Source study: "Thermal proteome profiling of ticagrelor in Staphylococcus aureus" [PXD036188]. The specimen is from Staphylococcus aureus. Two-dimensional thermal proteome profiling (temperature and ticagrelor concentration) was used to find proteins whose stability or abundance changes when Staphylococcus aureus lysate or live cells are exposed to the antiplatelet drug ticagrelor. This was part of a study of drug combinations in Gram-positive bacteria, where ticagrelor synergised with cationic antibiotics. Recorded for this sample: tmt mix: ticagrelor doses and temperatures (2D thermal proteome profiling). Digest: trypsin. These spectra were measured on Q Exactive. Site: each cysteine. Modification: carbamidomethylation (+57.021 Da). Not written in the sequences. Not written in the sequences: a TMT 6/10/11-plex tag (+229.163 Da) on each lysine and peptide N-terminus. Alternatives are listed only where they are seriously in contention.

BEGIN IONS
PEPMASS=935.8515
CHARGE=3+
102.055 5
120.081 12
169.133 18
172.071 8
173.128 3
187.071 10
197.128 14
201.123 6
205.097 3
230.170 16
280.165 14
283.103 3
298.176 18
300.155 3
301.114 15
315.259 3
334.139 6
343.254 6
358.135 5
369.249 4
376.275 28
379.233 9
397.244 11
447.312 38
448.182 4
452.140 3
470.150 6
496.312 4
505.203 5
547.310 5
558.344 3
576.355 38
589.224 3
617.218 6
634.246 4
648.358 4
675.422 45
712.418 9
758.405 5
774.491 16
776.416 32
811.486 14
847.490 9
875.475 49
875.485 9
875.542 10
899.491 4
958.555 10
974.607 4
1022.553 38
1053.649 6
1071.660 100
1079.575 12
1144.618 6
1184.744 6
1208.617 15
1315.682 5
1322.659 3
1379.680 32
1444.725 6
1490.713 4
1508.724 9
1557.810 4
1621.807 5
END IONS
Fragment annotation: 376.275 (y1 +K), 447.312 (y2 +A), 576.355 (y3 +E), 675.422 (y4 +V), 774.491 (y5 +V), 875.542 (y6 +T), 974.607 (y7 +V), 1071.660 (y8 +P), 1184.744 (y9 +I), 343.254 (b1 +I), 547.310 (b3 +GM[Oxidation]), 648.358 (b4 +T), 776.416 (b5 +Q), 875.485 (b6 +V), 1022.553 (b7 +F), 1079.575 (b8 +G), 1208.617 (b9 +E), 1322.659 (b10 +N), 1379.680 (b11 +G), 1508.724 (b12 +E), 1621.807 (b13 +L), 558.344 (y3-H2O), 280.165 (y3-NH3^2), 379.233 (y5-NH3^2), 1053.649 (y8-H2O), 712.418 (b5-CH4SO), 758.405 (b5-H2O), 811.486 (b6-CH4SO), 958.555 (b7-CH4SO), 1144.618 (b9-CH4SO), 1315.682 (b11-CH4SO), 1444.725 (b12-CH4SO), 1490.713 (b12-H2O), 1557.810 (b13-CH4SO), 315.259 (a1), 847.490 (a6), 169.133 (internal-PV-CO), 172.071 (internal-NG), 173.128 (internal-VT-CO), 187.071 (internal-GE), 197.128 (internal-PV), 201.123 (internal-VT), 205.097 (internal-FG), 283.103 (internal-GEN-H2O), 298.176 (internal-PVT), 300.155 (internal-GEL), 301.114 (internal-GEN), 334.139 (internal-FGE), 358.135 (internal-GENG), 397.244 (internal-PVTV), 448.182 (internal-FGEN), 496.312 (internal-PVTVV), 102.055 (immonium E), 120.081 (immonium F), 230.170 (whole tag)
Putative peptide: IGM[Oxidation]TQVFGENGELIPVTVVEAK
Conf.: 99%
PTMs: oxidation on M3
Chemical formula: C120[13C]8H211N27[15N]2O38S
Calculated mass: 2804.5400 Da
Precursor error: -2.6 ppm
Explained intensity: 90%
Neutral mass: 2804.533 Da